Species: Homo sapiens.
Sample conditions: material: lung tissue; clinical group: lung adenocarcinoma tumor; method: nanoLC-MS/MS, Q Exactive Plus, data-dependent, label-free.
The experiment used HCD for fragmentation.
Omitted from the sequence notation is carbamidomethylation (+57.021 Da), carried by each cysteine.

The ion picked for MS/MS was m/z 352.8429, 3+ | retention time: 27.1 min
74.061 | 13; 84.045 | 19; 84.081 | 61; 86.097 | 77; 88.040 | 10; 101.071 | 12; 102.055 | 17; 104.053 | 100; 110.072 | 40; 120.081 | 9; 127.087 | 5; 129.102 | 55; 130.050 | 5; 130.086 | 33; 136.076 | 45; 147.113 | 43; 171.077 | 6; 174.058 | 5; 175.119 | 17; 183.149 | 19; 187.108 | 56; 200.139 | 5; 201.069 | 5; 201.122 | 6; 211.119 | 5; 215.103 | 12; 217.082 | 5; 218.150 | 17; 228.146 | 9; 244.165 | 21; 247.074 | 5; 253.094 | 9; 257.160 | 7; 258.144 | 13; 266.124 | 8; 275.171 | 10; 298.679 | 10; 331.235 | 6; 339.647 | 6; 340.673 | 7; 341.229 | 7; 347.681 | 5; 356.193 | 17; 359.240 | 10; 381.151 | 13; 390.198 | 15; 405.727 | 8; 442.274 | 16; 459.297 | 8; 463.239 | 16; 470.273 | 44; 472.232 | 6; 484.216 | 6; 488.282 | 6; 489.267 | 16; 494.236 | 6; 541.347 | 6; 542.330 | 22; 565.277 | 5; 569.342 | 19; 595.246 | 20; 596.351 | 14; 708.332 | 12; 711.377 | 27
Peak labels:
| m/z | ion |
|---|---|
| 74.061 | y1++ |
| 84.045 | immonium Q-NH3 |
| 84.081 | immonium K-NH3 |
| 86.097 | immonium L/I |
| 88.040 | immonium D |
| 101.071 | immonium Q |
| 104.053 | immonium M |
| 110.072 | immonium H |
| 129.102 | y1-H2O |
| 130.086 | y1-NH3 |
| 147.113 | y1 |
| 187.108 | int(DV-CO) |
| 200.139 | y2-H2O |
| 201.122 | y2-NH3 |
| 215.103 | int(DV) |
| 218.150 | y2 |
| 247.074 | b2 |
| 253.094 | int(DH) |
| 266.124 | int(HQ) |
| 298.679 | y5++ |
| 331.235 | y3 |
| 347.681 | y6-NH3++ |
| 356.193 | y6++ |
| 381.151 | int(DHQ) |
| 405.727 | y7++ |
| 459.297 | y4 |
| 463.239 | y8++ |
| 494.236 | int(DHQI) |
| 596.351 | y5 |
| 711.377 | y6 |
Likeliest peptide: MDVDHQIAK, secure
Modifications: none
Calculated monoisotopic mass: 1055.5070 Da
Share of listed intensity explained: 63%
Cleavages seen: 8 of 8
Order not shown by the fragments: none